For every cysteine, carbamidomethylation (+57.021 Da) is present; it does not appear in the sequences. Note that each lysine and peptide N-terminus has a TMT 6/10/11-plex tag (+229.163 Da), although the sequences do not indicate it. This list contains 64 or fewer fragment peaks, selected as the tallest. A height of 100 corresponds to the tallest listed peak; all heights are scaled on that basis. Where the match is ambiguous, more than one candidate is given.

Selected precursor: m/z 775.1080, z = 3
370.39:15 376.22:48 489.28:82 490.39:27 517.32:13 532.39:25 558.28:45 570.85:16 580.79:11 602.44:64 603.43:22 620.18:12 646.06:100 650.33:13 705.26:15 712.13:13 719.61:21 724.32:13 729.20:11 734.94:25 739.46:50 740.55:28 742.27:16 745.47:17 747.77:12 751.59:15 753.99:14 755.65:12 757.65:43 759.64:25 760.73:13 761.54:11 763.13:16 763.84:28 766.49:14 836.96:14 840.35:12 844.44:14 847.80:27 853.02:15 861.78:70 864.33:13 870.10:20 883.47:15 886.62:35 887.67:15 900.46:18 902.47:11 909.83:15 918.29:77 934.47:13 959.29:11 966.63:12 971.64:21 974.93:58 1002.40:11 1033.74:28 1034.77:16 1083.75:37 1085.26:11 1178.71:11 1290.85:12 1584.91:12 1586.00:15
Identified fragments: [(376.22, "y_1+ +K"), (489.28, "y_2+ +L"), (602.44, "y_3+ +L"), (739.46, "y_4+ +H"), (370.39, "y_4++"), (886.62, "y_5+ +F"), (1033.74, "y_6+ +F"), (517.32, "y_6++"), (934.47, "y_13++"), (558.28, "b_3+ +NLT"), (900.46, "b_6+ +PMN"), (532.39, "b_7++ +Y"), (646.06, "b_9++ +NI"), (719.61, "b_10++ +F"), (1584.91, "b_11+ +F"), (861.78, "b_12++ +H"), (918.29, "b_13++ +L"), (974.93, "b_14++ +L"), (883.47, "y_12++ or b_6-NH3+"), (490.39, "y_2+ 13C"), (603.43, "y_3+ 13C"), (740.55, "y_4+ 13C"), (887.67, "y_5+ 13C"), (1034.77, "y_6+ 13C")]
Leading candidate: NLTPMNYNIFFHLLK
How sure: 0.99
Next best: none in contention
Intensity explained: 58%
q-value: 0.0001
Protein match: Dimethyladenosine transferase 2, mitochondrial (TFB2M, Q9H5Q4)
Position in protein: 311-325
Protein's organism: Homo sapiens
Precursor neutral mass: 2322.302 Da
Residues whose order the peaks leave open: N1-L2, P4-N6, N8-I9

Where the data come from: Sample from Homo sapiens. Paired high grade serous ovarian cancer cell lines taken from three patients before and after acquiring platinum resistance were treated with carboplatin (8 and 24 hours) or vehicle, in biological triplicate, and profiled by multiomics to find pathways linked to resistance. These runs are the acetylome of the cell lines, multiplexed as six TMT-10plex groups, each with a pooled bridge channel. Sample details: material: cells; health: high grade serous ovarian cancer; extract: acetyl-lysine peptide enrichment (acetylome); multiplexed conditions: cell line pairs (platinum-sensitive and resistant), carboplatin 8 h, 24 h or vehicle, plus bridge channel. Protein cleavage by trypsin. Instrument and fragmentation method: Orbitrap Fusion, CID. Expect fragment mass errors of up to 0.5 m/z.